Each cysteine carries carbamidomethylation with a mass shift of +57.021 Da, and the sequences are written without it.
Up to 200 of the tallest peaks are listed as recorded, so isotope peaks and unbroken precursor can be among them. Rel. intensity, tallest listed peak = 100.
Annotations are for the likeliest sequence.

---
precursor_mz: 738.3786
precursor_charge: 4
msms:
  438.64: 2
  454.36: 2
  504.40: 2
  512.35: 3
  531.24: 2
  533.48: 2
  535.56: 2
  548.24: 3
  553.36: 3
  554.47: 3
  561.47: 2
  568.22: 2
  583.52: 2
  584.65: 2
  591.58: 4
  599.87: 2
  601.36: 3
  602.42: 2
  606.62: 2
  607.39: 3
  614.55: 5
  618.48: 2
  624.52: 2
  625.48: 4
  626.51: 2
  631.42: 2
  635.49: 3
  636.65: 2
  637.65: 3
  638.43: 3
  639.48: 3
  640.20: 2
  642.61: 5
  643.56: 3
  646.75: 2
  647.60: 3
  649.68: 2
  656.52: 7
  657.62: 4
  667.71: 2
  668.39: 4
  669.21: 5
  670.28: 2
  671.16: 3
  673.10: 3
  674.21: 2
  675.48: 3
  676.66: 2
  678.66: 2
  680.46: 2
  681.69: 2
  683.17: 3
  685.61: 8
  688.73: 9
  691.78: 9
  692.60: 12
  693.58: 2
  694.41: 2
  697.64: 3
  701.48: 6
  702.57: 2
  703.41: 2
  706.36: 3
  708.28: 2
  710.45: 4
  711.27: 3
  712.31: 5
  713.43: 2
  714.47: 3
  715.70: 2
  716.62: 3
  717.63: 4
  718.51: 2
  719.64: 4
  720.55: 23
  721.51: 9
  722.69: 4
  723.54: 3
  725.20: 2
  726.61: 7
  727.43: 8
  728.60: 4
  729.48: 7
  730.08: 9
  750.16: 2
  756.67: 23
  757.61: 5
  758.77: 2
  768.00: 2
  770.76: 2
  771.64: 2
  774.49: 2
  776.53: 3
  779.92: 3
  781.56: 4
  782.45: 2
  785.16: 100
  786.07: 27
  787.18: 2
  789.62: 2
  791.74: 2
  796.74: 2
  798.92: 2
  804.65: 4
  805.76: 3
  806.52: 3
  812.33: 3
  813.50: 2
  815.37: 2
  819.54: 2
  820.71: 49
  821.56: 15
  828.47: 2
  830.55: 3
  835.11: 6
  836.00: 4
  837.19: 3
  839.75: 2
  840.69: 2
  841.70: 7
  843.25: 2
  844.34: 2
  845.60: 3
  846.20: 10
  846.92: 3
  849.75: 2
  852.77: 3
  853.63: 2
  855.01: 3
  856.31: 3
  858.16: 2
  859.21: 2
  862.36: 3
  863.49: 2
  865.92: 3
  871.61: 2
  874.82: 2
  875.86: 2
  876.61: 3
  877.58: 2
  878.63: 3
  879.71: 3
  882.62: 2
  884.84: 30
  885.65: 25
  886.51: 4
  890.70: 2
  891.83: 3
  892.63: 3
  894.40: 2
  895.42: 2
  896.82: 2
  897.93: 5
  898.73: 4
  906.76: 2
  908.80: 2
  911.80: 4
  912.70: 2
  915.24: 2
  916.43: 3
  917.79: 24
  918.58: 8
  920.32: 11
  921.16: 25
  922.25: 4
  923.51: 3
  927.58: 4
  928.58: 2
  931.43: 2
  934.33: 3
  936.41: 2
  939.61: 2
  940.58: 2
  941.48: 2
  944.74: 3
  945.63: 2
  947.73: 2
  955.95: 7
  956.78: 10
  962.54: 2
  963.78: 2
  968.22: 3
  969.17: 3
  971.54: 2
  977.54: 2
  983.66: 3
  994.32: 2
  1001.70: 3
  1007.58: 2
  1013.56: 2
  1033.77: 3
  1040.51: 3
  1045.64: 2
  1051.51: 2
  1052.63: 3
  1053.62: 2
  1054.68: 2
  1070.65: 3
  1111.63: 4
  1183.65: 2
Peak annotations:
y6: 706.36
y13²⁺: 756.67
y14²⁺ +G: 785.16
y15²⁺ +A: 820.71
y16²⁺ +E: 884.84
y17²⁺ +A: 920.32
b9: 927.58
b11 +LA: 1111.63
b14²⁺ +AEA: 691.78
b15²⁺ +G: 720.55
b9 13C: 928.58
Leading candidate: MKPGSVIVDLAAEAGGNFETTRPGELYK
Assignment confidence: 0.99
Modifications: none; Molecular formula: C130H208N34O42S; Matched intensity: 27%; Cleavages seen: 7 of 27; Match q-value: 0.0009; Observed mass: 2949.485 Da; Residues the ladder does not order: M1-D9, L10-A11, G16-R22, P23-K28

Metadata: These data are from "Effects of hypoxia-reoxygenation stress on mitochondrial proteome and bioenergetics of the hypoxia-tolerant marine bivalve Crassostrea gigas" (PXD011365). The specimen is from Magallana gigas. Experimental condition: material: gill mitochondria; extract: phosphoprotein-enriched mitochondrial proteins. Digestion enzyme: trypsin. The fragment scans are low resolution (about ±0.5 m/z).